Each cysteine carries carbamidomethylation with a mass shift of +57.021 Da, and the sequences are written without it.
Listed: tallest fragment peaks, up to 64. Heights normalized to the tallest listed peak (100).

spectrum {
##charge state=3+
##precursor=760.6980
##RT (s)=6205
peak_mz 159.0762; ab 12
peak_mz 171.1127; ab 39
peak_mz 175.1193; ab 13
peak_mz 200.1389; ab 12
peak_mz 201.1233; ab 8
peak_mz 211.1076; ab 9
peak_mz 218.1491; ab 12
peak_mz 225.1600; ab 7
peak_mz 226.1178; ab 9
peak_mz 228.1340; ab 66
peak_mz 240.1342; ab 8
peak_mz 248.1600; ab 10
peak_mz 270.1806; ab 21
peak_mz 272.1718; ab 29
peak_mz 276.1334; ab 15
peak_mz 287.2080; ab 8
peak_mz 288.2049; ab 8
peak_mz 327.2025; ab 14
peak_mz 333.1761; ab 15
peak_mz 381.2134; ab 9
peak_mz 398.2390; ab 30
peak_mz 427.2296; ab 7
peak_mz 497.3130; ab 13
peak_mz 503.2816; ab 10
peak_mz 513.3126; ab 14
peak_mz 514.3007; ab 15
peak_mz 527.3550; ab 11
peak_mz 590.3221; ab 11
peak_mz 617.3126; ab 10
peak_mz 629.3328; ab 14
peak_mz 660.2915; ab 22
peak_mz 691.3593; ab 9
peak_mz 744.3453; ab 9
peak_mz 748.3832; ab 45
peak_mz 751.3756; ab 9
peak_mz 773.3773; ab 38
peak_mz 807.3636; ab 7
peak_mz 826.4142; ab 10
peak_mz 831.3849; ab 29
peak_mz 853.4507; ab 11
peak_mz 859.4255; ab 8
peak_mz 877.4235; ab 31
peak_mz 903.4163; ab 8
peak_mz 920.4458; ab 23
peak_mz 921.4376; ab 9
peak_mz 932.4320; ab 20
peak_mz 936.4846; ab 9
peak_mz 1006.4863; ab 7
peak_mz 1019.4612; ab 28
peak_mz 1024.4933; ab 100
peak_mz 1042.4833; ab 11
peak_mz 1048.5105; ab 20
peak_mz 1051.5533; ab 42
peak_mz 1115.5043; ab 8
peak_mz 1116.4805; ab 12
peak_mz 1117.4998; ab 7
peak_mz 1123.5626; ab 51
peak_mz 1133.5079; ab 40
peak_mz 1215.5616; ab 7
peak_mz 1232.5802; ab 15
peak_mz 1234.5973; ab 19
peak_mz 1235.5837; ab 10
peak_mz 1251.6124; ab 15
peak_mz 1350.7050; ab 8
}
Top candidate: KQSSNDLFQVNSTSDDEIPR
Chance of being right: 99%
Other candidates: nothing close
Modified residues: none; Elemental formula: C94H150N28O38
Marked peaks:
175.1193 → y1
240.1342 → b2-NH3
272.1718 → y2
514.3007 → y4
629.3328 → y5
660.2915 → b6
744.3453 → y6
773.3773 → b7
831.3849 → y7
903.4163 → b8-NH3
920.4458 → b8
932.4320 → y8
1019.4612 → y9
1048.5105 → b9
1115.5043 → y10-H2O
1116.4805 → y10-NH3
1133.5079 → y10
1215.5616 → y11-NH3
1232.5802 → y11
Probably co-isolated: AVVQVFEGTSGIDAK (2+), giving b2 171.1127, y2 218.1491, b3 270.1806, y3 333.1761, b4 398.2390, y5 503.2816, y7 691.3593, y8 748.3832, y9 877.4235, y10 1024.4933, y11 1123.5626

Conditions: Organisms in this study: Macaca mulatta and Rattus norvegicus. Experimental condition: material: dorsolateral prefrontal cortex; time: 28.6 years of age; age group: aged; extract: heat-stable fraction, total lysate (unenriched). Protease used: trypsin. Spectra were acquired on Q Exactive.